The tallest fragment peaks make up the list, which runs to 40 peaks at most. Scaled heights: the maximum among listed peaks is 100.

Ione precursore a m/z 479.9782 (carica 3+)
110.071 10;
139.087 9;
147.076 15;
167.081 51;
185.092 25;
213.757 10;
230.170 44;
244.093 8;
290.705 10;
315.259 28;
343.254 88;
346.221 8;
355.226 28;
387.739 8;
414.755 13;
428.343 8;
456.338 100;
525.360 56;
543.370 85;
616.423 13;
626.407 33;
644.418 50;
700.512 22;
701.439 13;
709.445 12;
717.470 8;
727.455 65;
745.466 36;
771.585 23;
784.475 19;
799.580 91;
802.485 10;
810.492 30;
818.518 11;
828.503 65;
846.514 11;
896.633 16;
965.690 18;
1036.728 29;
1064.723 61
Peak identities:
y1	147.076
tag ion	230.170
y2-NH3	244.093
a1	315.259
b1	343.254
b2	700.512
a3	771.585
b3	799.580
b4	896.633
a6	1036.728
b6	1064.723
ID: [TMT6plex]-LK[TMT6plex]VPPAINQ (0.99)
Chemical formula: C61[13C]8H118N14[15N]2O16
Precursor error: +0.5 ppm
Backbone bonds with an ion: 6 of 8
Source protein: Large ribosomal subunit protein eL8 (RPL7A, P62424)
Location: 74-82

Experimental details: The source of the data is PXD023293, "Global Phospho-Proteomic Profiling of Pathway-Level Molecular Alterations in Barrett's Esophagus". The specimen is from Homo sapiens. Recorded for this sample: material: esophageal biopsy; multiplexed: Barrett's esophagus, paired adjacent normal and non-Barrett's control biopsies. Protein digestion was performed with trypsin. Source instrument: Q Exactive HF-X. The peak lists were processed by MaxQuant, which moves fragments of known charge to their 1+ m/z.